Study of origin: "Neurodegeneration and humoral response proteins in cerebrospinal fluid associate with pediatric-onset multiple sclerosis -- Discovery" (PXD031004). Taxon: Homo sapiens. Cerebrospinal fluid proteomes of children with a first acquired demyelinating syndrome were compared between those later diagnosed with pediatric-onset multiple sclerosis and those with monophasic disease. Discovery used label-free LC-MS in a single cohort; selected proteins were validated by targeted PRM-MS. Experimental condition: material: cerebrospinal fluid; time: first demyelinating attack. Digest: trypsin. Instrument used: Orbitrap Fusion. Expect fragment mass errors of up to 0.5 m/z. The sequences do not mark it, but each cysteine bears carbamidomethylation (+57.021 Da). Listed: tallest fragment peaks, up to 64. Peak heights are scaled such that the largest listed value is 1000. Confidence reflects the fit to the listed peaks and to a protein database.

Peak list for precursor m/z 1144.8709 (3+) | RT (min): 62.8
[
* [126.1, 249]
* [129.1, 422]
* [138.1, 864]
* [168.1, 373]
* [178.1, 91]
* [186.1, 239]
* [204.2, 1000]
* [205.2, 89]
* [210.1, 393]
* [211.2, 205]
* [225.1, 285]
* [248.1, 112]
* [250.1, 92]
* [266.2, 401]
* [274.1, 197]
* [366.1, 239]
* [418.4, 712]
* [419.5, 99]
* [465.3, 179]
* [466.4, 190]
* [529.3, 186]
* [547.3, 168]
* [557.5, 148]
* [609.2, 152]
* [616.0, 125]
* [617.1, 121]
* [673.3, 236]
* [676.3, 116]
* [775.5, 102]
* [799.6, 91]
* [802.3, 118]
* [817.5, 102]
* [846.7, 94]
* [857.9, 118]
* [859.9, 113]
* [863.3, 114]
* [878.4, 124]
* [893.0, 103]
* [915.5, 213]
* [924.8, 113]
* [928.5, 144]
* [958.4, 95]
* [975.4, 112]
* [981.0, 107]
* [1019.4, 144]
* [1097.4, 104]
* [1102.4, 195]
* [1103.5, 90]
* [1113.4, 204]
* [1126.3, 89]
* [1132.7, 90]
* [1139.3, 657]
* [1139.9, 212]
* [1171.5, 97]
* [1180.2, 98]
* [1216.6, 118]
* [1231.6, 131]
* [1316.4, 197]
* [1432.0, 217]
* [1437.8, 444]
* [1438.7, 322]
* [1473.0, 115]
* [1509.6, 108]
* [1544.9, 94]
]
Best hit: HSGFEDELSEVLENQSSQAELKEAVEEPSSK - 99%
PTMs: none | Molecular formula: C144H226N38O59 | Calculated monoisotopic mass: 3431.5852 Da | Error: +1.6 ppm | Bonds covered: 16 of 30 | From protein: Chromogranin-A (CHGA, P10645) | Organism: Homo sapiens | Neutral mass: 3431.591 Da
Ions assigned:
418.4  y4
1139.3  parent-18(3+)
1437.8  y26(2+)
129.1  y1-18
210.1  y4(2+)
225.1  b2
673.3  b6
915.5  b8
1316.4  y24(2+)
1102.4  y20(2+)
529.3  y5-18
547.3  y5
609.2  y11(2+)
616.0  b11(2+)
1216.6  y11
857.9  b15(2+)
802.3  b7
676.3  y6
863.3  b23(3+)
859.9  y16(2+)
975.4  y9
981.0  y18(2+)
775.5  y7
419.5  y4 13C
1544.9  y14